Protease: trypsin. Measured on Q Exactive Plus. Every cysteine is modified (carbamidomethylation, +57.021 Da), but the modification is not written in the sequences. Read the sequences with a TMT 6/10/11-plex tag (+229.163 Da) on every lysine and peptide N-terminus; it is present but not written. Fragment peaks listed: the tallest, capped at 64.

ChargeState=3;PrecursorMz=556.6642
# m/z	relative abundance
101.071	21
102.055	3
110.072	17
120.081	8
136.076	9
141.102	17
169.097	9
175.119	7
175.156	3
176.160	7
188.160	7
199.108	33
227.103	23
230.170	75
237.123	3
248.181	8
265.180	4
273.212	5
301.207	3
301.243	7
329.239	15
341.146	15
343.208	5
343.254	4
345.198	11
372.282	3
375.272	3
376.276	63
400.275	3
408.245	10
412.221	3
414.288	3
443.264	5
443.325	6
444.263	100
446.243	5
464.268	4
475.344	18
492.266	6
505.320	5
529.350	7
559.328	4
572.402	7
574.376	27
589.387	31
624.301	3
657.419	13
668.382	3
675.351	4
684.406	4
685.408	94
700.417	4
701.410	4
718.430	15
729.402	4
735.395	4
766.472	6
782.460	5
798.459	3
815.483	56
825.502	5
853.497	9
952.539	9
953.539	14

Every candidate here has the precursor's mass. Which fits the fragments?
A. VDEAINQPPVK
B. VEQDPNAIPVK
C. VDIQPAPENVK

Option C. For the b and y ions, the match counts are 5 for A, 4 for B and 11 for C.

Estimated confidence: 0.99
Labelled peaks: 376.276 -> y1, 475.344 -> y2, 589.387 -> y3, 718.430 -> y4, 815.483 -> y5, 408.245 -> y5 2+, 329.239 -> b1, 444.263 -> b2, 685.408 -> b4, 782.460 -> b5, 853.497 -> b6, 700.417 -> y4-H2O, 701.410 -> y4-NH3, 798.459 -> y5-NH3, 668.382 -> b4-NH3, 301.243 -> a1, 529.350 -> a3, 825.502 -> a6, 141.102 -> int PA-CO, 169.097 -> int PA, 199.108 -> int PE-CO, 227.103 -> int PE, 341.146 -> int PEN, 101.071 -> imm(Q), 102.055 -> imm(E), 230.170 -> whole tag